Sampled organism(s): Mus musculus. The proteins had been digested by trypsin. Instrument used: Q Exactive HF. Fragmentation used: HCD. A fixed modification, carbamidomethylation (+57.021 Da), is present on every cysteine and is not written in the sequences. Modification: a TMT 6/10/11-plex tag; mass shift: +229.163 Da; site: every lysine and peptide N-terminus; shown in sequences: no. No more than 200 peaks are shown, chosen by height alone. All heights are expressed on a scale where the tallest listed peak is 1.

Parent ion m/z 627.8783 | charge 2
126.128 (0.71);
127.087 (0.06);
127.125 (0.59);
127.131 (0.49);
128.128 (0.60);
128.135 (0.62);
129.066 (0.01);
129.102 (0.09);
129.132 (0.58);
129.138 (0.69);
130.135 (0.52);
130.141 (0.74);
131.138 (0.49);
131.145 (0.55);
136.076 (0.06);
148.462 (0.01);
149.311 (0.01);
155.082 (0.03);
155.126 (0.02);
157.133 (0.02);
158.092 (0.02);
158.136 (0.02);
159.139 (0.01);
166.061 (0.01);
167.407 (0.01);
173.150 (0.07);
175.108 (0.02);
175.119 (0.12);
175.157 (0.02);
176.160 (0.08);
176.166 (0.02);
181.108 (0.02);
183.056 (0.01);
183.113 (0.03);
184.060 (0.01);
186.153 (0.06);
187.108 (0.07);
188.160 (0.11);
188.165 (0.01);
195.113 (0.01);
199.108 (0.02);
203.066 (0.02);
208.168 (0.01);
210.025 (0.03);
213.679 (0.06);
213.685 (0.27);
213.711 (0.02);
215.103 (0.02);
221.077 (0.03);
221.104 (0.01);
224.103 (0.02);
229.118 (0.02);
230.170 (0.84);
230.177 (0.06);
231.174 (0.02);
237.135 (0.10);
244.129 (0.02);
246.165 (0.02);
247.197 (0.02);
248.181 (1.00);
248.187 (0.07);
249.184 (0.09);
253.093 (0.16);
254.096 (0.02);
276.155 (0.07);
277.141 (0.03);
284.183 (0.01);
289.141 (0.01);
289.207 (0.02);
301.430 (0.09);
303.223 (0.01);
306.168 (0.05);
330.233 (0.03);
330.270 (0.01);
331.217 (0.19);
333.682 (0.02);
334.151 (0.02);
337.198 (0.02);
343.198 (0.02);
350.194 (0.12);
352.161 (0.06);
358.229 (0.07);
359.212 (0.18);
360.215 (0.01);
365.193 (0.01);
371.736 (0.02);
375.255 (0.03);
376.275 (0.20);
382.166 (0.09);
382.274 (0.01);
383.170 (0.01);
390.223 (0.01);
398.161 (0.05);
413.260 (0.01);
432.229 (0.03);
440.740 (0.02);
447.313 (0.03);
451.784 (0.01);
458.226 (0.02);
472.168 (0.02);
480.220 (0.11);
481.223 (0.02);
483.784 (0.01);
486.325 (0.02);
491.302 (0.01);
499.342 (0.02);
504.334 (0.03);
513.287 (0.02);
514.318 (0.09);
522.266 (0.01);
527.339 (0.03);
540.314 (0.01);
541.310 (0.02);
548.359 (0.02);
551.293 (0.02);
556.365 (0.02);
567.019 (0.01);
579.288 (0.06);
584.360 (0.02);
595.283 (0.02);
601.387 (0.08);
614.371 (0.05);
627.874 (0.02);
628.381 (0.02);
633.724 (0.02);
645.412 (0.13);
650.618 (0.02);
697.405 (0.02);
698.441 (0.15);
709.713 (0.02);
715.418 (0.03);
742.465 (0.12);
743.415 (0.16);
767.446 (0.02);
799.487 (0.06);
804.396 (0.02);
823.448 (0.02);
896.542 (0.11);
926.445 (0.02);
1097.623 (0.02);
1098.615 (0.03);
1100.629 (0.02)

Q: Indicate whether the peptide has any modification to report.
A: No, none to report.

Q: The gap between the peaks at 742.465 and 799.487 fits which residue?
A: The observed gap, 57.022, agrees with the residue mass of glycine (G), 57.021.

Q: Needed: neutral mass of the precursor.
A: Result 1253.742 Da; calc: (m/z − 1.00728) × 2.

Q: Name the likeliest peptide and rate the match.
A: EPGPPTAK
Match probability: 0.99

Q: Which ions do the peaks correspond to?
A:
y1 +K	376.28
y2 +A	447.31
y3 +T	548.36
y4 +P	645.41
y5 +P	742.47
y5²⁺	371.74
y6 +G	799.49
y7 +P	896.54
b1 +E	359.21
b3 +PG	513.29
a1	331.22
p²⁺	627.87
tag ion	230.17
reporter ion	126.13
reporter ion	127.13
reporter ion	127.13
reporter ion	128.13
reporter ion	128.14
reporter ion	129.13
reporter ion	129.14
reporter ion	130.14
reporter ion	130.14
reporter ion	131.14
reporter ion	131.15
tag ion+i	231.17
b1+i	360.22
p²⁺+i	628.38

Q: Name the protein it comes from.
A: Zinc finger protein with KRAB and SCAN domains 1 (Zkscan1, Q8BGS3), residues 326 to 333.

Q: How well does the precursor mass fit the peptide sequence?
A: Calculation gives m/z 627.8765, hence an error of +2.8 ppm.

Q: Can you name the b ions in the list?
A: b1 and b3.

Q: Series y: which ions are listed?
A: y1, y2, y3, y4, y5, y6 and y7.